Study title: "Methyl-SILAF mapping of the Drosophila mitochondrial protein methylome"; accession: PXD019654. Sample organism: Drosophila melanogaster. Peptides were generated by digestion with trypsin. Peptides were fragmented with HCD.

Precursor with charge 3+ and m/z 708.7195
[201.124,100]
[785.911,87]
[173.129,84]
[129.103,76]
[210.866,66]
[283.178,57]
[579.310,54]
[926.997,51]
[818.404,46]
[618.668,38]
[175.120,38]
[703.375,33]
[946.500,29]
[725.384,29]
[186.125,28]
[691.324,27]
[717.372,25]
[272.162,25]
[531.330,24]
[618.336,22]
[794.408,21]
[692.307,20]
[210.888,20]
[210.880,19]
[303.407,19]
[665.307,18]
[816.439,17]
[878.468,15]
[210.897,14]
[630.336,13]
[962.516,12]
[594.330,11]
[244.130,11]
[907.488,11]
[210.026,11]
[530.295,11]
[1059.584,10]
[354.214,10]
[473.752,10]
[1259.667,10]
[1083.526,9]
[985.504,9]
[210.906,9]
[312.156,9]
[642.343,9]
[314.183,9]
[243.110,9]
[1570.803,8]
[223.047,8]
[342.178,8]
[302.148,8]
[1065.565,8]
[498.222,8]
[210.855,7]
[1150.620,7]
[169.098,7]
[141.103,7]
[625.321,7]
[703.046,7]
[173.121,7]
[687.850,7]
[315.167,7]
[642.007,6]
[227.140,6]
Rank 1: SLAPGKPVDAEIKN[Deamidated]GDKVER (0.99)
Mods: deamidation on N14 | Mass error: +6.8 ppm | Matched intensity: 60% | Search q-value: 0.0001 | Measured neutral mass: 2123.137 Da | Order taken from the database: S1-L2, G5-K6, P7-V8, A10-E11, G15-D16, K17-E19
Ion assignments: {"int AP-CO": 141.103, "int AP": 169.098, "a_2": 173.129, "y_1": 175.120, "int GK": 186.125, "b_2": 201.124, "int KN[Deamidated]": 244.130, "b_3": 272.162, "int PGK": 283.178, "int PVD": 312.156, "y_5-NH3(2+)": 315.167, "int APGK": 354.214, "y_8(2+)": 473.752, "y_9(2+)": 530.295, "y_4": 531.330, "int PGKPVD": 594.330, "y_17(3+)": 618.336, "y_17(3+)+i": 618.668, "int PVDAEI": 625.321, "y_11(2+)": 630.336, "y_12(2+)": 687.850, "precursor-NH3(3+)": 703.046, "y_6": 703.375, "y_14(2+)": 785.911, "y_7": 818.404, "y_16(2+)": 878.468, "y_17(2+)": 926.997, "y_8": 946.500, "y_18(2+)": 962.516, "y_9": 1059.584, "b_11": 1065.565, "y_11": 1259.667, "y_14": 1570.803}